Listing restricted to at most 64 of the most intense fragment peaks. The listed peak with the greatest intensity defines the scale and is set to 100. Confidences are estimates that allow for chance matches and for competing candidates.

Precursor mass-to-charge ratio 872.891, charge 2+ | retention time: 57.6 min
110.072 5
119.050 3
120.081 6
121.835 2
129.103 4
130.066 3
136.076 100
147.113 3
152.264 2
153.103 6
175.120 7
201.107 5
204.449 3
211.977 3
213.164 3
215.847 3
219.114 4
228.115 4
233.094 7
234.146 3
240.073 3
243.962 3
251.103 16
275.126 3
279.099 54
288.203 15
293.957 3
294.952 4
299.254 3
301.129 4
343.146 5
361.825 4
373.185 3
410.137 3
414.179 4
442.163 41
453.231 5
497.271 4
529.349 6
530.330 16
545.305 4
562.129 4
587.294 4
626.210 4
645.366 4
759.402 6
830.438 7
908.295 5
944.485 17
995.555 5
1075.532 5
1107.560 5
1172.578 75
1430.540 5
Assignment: YDYMPMNANDLQ[Deamidated]LR (prob. 95%)
Mods: deamidation on Q12; Formula: C75H113N19O25S2; Protein: Tyrosine-protein kinase BTK (BTK, Q06187); Position in protein: 223-236; Taxon: Homo sapiens
Annotation:
110.072 5 = unknown
119.050 3 = unknown
120.081 6 = unknown
121.835 2 = unknown
129.103 4 = unknown
130.066 3 = unknown
136.076 100 = imm. Y
147.113 3 = unknown
152.264 2 = unknown
153.103 6 = unknown
175.120 7 = y1
201.107 5 = unknown
204.449 3 = unknown
211.977 3 = unknown
213.164 3 = unknown
215.847 3 = unknown
219.114 4 = unknown
228.115 4 = unknown
233.094 7 = unknown
234.146 3 = unknown
240.073 3 = unknown
243.962 3 = unknown
251.103 16 = a2
275.126 3 = unknown
279.099 54 = b2
288.203 15 = y2
293.957 3 = unknown
294.952 4 = unknown
299.254 3 = unknown
301.129 4 = unknown
343.146 5 = internal-PMN
361.825 4 = unknown
373.185 3 = unknown
410.137 3 = internal-DYM
414.179 4 = internal-PMNA
442.163 41 = b3
453.231 5 = unknown
497.271 4 = unknown
529.349 6 = unknown
530.330 16 = y4
545.305 4 = unknown
562.129 4 = unknown
587.294 4 = unknown
626.210 4 = unknown
645.366 4 = y5
759.402 6 = y6
830.438 7 = y7
908.295 5 = unknown
944.485 17 = y8
995.555 5 = unknown
1075.532 5 = y9
1107.560 5 = unknown
1172.578 75 = y10
1430.540 5 = unknown

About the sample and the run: The biological material was derived from Homo sapiens. Precursors were fragmented using HCD.